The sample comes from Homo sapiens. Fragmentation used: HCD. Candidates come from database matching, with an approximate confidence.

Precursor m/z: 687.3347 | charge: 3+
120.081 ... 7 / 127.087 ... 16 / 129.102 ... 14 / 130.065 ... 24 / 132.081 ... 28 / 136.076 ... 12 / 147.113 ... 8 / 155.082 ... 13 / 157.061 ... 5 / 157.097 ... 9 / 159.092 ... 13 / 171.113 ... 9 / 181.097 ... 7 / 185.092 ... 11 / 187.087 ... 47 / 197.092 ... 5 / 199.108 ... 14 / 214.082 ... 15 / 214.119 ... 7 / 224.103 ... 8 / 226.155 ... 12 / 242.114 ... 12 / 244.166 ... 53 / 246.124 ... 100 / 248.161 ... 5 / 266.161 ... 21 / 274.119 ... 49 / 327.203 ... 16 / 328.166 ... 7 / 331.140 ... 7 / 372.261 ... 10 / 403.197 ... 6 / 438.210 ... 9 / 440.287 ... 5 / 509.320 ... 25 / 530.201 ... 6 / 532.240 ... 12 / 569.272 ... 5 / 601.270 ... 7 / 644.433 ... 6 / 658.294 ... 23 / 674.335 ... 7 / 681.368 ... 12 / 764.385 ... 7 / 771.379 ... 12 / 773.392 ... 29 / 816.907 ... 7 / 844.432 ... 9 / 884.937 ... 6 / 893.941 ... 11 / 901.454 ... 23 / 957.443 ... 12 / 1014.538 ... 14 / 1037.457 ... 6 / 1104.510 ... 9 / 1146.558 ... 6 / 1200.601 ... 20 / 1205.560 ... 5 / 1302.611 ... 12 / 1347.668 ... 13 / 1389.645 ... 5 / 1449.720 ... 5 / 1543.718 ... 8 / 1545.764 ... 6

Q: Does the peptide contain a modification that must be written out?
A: Modifications to report: none.

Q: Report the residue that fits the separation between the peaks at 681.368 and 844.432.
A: Between the peaks lies a gap of 163.064, matching tyrosine (Y), for which the residue mass is 163.063.

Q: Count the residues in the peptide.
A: 19 residues long.

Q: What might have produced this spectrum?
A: SWGPSPTFGELGYGDHKPK
Probability: 99%
Close rivals: -

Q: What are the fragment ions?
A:
| m/z | ion |
|---|---|
| 120.081 | Imm-F |
| 127.087 | internal GP-CO |
| 129.102 | y1-H2O |
| 136.076 | Imm-Y |
| 147.113 | y1 |
| 155.082 | internal GP |
| 157.097 | internal PS-CO |
| 159.092 | Imm-W |
| 171.113 | internal LG |
| 181.097 | internal PT-H2O |
| 185.092 | internal PS |
| 199.108 | internal PT |
| 224.103 | internal GPS-H2O |
| 226.155 | y2-H2O |
| 242.114 | internal GPS |
| 244.166 | y2 |
| 246.124 | a2 |
| 266.161 | internal HK |
| 274.119 | b2 |
| 331.140 | b3 |
| 372.261 | y3 |
| 403.197 | internal PTFG |
| 438.210 | internal GDHK |
| 509.320 | y4 |
| 532.240 | internal PTFGE |
| 674.335 | y12²⁺ |
| 681.368 | y6 |
| 764.385 | y14-H2O²⁺ |
| 773.392 | y14²⁺ |
| 816.907 | y15²⁺ |
| 844.432 | y7 |
| 884.937 | y17-H2O²⁺ |
| 893.941 | y17²⁺ |
| 901.454 | y8 |
| 957.443 | b18²⁺ |
| 1014.538 | y9 |
| 1200.601 | y11 |
| 1347.668 | y12 |
| 1545.764 | y14 |

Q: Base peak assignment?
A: It is a2 at m/z 246.124: the first 2 residues (SW), charge 1+, minus CO.